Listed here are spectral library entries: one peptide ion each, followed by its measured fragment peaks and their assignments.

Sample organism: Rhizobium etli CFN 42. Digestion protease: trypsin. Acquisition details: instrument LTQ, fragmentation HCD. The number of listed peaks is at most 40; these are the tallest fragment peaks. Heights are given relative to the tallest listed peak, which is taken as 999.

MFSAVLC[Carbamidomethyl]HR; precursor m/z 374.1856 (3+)
<peaks>
[110.072,89] (immonium H)
[120.081,602] (immonium F)
[129.111,637]
[131.082,138]
[132.102,528]
[143.118,149]
[158.093,156] (y1-NH3)
[159.077,115]
[175.119,999] (y1)
[178.266,171]
[197.129,464]
[206.100,150]
[207.113,99]
[215.140,768]
[217.098,104]
[217.134,556]
[225.124,166]
[233.096,115]
[233.165,392]
[243.134,200]
[245.129,180]
[251.122,277] (a2)
[258.145,112] (SAV internal)
[261.160,116]
[288.135,129]
[288.204,253]
[309.696,151]
[312.179,157] (y2)
[342.684,102] (y5^2)
[343.202,95]
[419.244,547]
[432.222,203]
[472.210,393] (y3)
[490.282,110]
[503.258,885]
[585.294,542] (y4)
[650.327,732]
[684.363,268] (y5)
[755.399,155] (y6)
[842.431,143] (y7)
</peaks>
Posterior probability: 0.99

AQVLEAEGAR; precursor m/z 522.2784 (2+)
<peaks>
[110.072,20]
[131.118,15]
[166.050,48]
[172.109,28] (a2)
[175.119,60] (y1)
[178.260,46]
[178.270,22]
[183.077,277] (b2-NH3)
[185.165,42] (VL-CO internal)
[200.103,888] (b2)
[213.160,29] (VL internal)
[223.156,18]
[225.123,24] (LE-H2O internal)
[228.135,18] (QV internal)
[242.151,61]
[243.135,21] (LE internal)
[254.150,22]
[282.145,32] (b3-NH3)
[299.172,266] (b3)
[303.178,107] (y3)
[324.192,15] (VLE-H2O internal)
[342.203,17] (VLE internal)
[351.703,30]
[373.198,16] (y7^2)
[412.256,19] (b4)
[432.221,66] (y4)
[477.755,50] (y9-H2O^2)
[503.258,277] (y5)
[513.797,19]
[583.358,51]
[614.291,37] (y6-H2O)
[632.301,489] (y6)
[702.399,56]
[717.372,17]
[745.385,841] (y7)
[803.447,34]
[826.445,23] (y8-H2O)
[827.435,15] (y8-NH3)
[844.454,999] (y8)
[955.486,79] (y9-NH3)
</peaks>
Posterior probability: 0.99

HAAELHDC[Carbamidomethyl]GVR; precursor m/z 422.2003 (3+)
<peaks>
[110.072,999] (immonium H)
[115.087,52] (AA-CO internal)
[136.076,46]
[143.082,75] (AA internal)
[175.119,177] (y1)
[178.262,102]
[181.109,144] (a2)
[201.087,52] (AE internal)
[201.124,60]
[209.104,251] (b2)
[223.108,118]
[251.151,47] (LH internal)
[253.094,51] (HD internal)
[262.130,43] (b3-H2O)
[272.125,77] (AAE internal)
[272.172,58]
[280.142,49] (b3)
[316.170,68]
[331.209,54] (y3)
[372.167,297] (y6^2)
[387.681,58] (b7^2)
[409.184,201] (b4)
[428.709,94] (y7^2)
[484.226,54] (y8-H2O^2)
[491.241,329] (y4)
[494.273,80] (a5)
[522.268,208] (b5)
[528.750,87] (y9^2)
[542.305,40]
[549.227,47]
[550.231,51]
[551.226,56]
[564.268,120] (y10^2)
[591.331,60]
[592.332,97]
[606.268,514] (y5)
[713.305,65]
[714.390,63]
[743.329,220] (y6)
[856.410,76] (y7)
</peaks>
Posterior probability: 0.99

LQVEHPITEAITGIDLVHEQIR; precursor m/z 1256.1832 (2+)
<peaks>
[110.072,168] (immonium H)
[139.629,108]
[175.119,150] (y1)
[178.261,347]
[178.270,89]
[242.150,335] (b2)
[267.109,93] (EH internal)
[272.172,107]
[341.219,150] (b3)
[366.178,128] (VEH internal)
[416.263,124] (y3)
[470.262,212] (b4)
[522.232,114]
[545.305,94] (y4)
[579.326,608] (a5)
[607.321,999] (b5)
[682.364,303] (y5)
[704.375,87] (b6)
[789.462,88] (a7)
[817.457,218] (b7)
[894.517,505] (y7)
[953.029,173] (y17^2)
[1009.543,239] (y8)
[1012.551,271] (y18-H2O^2)
[1021.557,319] (y18^2)
[1047.549,153] (b9)
[1118.586,175] (b10)
[1135.611,123] (y20^2)
[1179.651,311] (y10)
[1231.672,200] (b11)
[1239.169,84]
[1247.185,146] (p-H2O^2)
[1247.681,305] (p-NH3^2)
[1280.698,536] (y11)
[1393.784,235] (y12)
[1464.818,296] (y13)
[1593.862,161] (y14)
[1617.853,122] (b15)
[1694.911,270] (y15)
[1905.048,737] (y17)
</peaks>
Posterior probability: 0.99

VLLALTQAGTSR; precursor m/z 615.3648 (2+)
<peaks>
[157.134,55] (LA-CO internal)
[175.119,86] (y1)
[178.258,57]
[178.267,127]
[185.129,119] (LA internal)
[185.165,578] (a2)
[213.160,771] (b2)
[221.104,95]
[227.176,58] (LL internal)
[249.099,264]
[281.223,56]
[284.197,98]
[298.213,174] (LLA internal)
[306.120,291]
[326.244,334] (b3)
[369.287,73] (a4)
[391.210,436]
[397.282,246] (b4)
[419.205,344]
[420.223,184] (y4)
[490.279,56]
[491.258,273] (y5)
[500.286,56] (y10-H2O^2)
[518.273,186]
[583.394,416]
[605.858,81]
[619.317,331] (y6)
[646.332,107]
[711.452,330]
[720.365,999] (y7)
[731.444,68]
[810.521,518]
[830.509,48]
[833.449,819] (y8)
[886.474,50] (y9-H2O)
[904.486,939] (y9)
[923.605,55]
[980.627,254]
[1017.570,842] (y10)
[1130.655,49] (y11)
</peaks>
Posterior probability: 0.99